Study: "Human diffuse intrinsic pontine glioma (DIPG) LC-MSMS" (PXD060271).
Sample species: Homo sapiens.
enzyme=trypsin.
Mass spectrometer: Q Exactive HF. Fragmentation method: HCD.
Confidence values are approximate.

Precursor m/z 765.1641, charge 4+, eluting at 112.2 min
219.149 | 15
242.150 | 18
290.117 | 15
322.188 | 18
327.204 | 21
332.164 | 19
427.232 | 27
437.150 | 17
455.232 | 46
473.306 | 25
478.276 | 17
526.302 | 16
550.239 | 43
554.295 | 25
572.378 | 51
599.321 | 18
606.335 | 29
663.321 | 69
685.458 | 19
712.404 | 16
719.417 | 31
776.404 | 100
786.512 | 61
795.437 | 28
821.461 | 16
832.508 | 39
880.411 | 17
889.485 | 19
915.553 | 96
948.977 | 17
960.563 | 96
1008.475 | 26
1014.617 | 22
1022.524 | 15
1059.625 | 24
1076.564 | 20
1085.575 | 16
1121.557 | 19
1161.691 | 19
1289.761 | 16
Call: M[Oxidation]AAM[Oxidation]ILLIQDDAVHTLQFVETLVNLVK (very high)
Mods: oxidation on M1 and oxidation on M4 | Molecular formula: C137H229N33O41S2 | Mass error: -0.6 ppm | Intensity explained: 59% | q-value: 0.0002 | Neutral mass: 3056.627 Da
Explained peaks: {"b7": 776.404, "y8": 915.553, "b6": 663.321, "y7": 786.512, "y5": 572.378, "b5": 550.239, "y4": 473.306, "y9": 1014.617, "internal-LVN": 327.204, "y19-NH3(2+)": 1076.564, "y10": 1161.691, "internal-AM[Oxidation]I": 332.164, "y6": 685.458, "b8": 889.485, "b6-CH4SO": 599.321, "internal-IQ": 242.150, "b17(2+)": 948.977, "b4": 437.150, "b7-CH4SO": 712.404, "y11": 1289.761, "b18(2+)": 1022.524, "b3": 290.117}